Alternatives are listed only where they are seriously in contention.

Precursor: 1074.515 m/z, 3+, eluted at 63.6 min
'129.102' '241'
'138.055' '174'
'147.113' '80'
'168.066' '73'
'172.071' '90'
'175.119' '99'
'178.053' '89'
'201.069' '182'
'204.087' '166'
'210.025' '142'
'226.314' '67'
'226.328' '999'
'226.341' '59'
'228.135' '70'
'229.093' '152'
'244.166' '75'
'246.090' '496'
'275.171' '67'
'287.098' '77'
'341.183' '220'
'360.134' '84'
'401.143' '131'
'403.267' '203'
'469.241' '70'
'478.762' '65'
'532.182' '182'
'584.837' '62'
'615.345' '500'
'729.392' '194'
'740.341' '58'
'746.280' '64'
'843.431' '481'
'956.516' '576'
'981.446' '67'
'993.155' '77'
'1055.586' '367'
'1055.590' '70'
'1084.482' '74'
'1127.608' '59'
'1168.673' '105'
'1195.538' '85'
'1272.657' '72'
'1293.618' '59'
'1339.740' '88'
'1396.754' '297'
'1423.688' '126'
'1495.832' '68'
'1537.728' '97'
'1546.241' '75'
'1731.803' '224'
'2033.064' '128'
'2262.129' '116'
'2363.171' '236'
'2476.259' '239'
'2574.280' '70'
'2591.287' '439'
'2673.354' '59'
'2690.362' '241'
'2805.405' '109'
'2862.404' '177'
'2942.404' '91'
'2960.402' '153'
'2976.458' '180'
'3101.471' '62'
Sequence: MNNGDVDLTNDRYSMVGGNLVINNPDKQK - almost certain, 99%
Modifications: none
Theoretical neutral mass: 3220.5241 Da
Intensity explained: 66%
Bond coverage: 21 of 28
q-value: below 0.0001
Source protein: Contactin-1 (Cntn1, Q63198)
Neutral mass: 3220.523 Da
Annotation: 956.516 = y(8), 615.345 = y(5), 246.090 = b(2), 843.431 = y(7), 2591.287 = y(23), 1055.586 = y(9), 1396.754 = y(13), 129.102 = y(1)-H2O, 2690.362 = y(24), 2476.259 = y(22), 2363.171 = y(21), 341.183 = PDK internal, 403.267 = y(3), 729.392 = y(6), 532.182 = b(5), 2976.458 = y(27), 2862.404 = y(26), 229.093 = NN internal, 401.143 = NNGD internal, 2033.064 = y(18), 2262.129 = y(20), 2805.405 = y(25), 1168.673 = y(10), 172.071 = NG internal, 1339.740 = y(12), 360.134 = b(3), 147.113 = y(1), 287.098 = NGD internal, 2574.280 = y(23)-NH3, 469.241 = PDKQ internal, 228.135 = NL internal, 1495.832 = y(14), 275.171 = y(2), 478.762 = y(8)²⁺, 746.280 = b(7), 584.837 = y(10)²⁺, 2673.354 = y(24)-NH3

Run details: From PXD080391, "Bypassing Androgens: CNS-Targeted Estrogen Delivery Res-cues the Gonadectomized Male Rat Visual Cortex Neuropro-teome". The sample material stems from Rattus norvegicus. Recorded for this sample: strain: Brown Norway; material: visual cortex. Digestion: trypsin. Acquisition was done on Orbitrap Exploris 480.